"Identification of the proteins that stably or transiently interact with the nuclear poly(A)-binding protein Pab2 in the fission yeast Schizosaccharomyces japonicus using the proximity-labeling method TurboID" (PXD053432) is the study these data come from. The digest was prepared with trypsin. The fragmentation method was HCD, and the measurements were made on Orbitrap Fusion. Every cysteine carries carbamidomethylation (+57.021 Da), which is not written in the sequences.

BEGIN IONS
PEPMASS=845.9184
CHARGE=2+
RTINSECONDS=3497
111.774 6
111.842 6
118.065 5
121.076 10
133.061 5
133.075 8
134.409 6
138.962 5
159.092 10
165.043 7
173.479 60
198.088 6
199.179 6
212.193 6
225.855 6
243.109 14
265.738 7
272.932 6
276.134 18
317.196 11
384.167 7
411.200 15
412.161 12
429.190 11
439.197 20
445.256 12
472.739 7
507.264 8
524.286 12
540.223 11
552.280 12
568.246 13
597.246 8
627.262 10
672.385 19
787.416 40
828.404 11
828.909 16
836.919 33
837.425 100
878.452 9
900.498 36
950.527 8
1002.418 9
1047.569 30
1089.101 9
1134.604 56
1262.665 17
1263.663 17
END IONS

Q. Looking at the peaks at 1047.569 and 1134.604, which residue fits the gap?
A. gap=87.035; residue=serine (S); residue mass=87.032

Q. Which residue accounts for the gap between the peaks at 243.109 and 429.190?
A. For a gap of 186.081, the match is tryptophan (W), with residue mass 186.079.

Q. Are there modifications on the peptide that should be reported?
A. Negative.

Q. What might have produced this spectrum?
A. QNWQSFLDNLQAAR
Match probability: 99%

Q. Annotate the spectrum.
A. 837.43 = precursor-NH3 2+, 1134.60 = y10, 787.42 = y7, 900.50 = y8, 836.92 = precursor-H2O 2+, 1047.57 = y9, 672.39 = y6, 1263.66 = y11 M+1, 1262.67 = y11, 243.11 = b2, 445.26 = y4, 524.29 = y9 2+, 412.16 = b3-NH3, 429.19 = b3, 317.20 = y3, 540.22 = b4-NH3, 159.09 = imm(W), 627.26 = b5-NH3

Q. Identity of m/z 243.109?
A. Identity of m/z 243.109: b2 - the first 2 residues (QN), charge 1+.

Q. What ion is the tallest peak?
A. You are looking at precursor-NH3 2+ at m/z 837.425, which corresponds to the whole peptide after loss of ammonia.

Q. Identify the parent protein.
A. EF-1 alpha binding zinc finger protein Zpr1 (zpr1, B6K2J0), residues 376 to 389.

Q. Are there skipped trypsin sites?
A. There are none.